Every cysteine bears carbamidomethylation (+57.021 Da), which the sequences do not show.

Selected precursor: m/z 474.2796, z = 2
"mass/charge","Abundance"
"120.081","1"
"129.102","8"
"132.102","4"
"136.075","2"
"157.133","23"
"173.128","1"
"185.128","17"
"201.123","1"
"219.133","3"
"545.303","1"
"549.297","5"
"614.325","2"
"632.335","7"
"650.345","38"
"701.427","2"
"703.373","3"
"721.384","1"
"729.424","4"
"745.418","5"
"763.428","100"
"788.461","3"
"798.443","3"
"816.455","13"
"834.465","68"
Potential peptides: {"LALTRSSSL": 0.99}
Modifications: none
Calculated mass: 946.5447 Da
Share of listed intensity explained: 94%
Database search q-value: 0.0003
Precursor neutral mass: 946.545 Da
Labelled peaks: 132.102 y1, 157.133 a2, 185.128 b2, 201.123 y2-H2O, 219.133 y2, 549.297 y5, 632.335 y6-H2O, 650.345 y6, 701.427 a7, 729.424 b7, 745.418 y7-H2O, 763.428 y7, 788.461 a8, 798.443 b8-H2O, 816.455 b8, 834.465 y8

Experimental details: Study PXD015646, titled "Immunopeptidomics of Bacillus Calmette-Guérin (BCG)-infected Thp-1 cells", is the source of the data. PMA-differentiated THP-1 cells infected with BCG-GFP; lysis, immunoprecipitation with W6/32 (HLA class I), acid elution, RP-HPLC cleanup into two pooled fractions (odd/even); nanoLC-MS/MS on Orbitrap Fusion Lumos, HCD, searched with no enzyme specificity. Sample details: organism: Homo sapiens infected with Mycobacterium bovis BCG; strain: THP-1; material: macrophage-like cells (PMA-differentiated); treatment: infection with BCG-GFP; extract: HLA class I-bound peptides (W6/32 immunoprecipitation); fraction: pooled odd HPLC fractions. These peptides were analyzed without prior protease digestion. Source instrument: Orbitrap Fusion Lumos.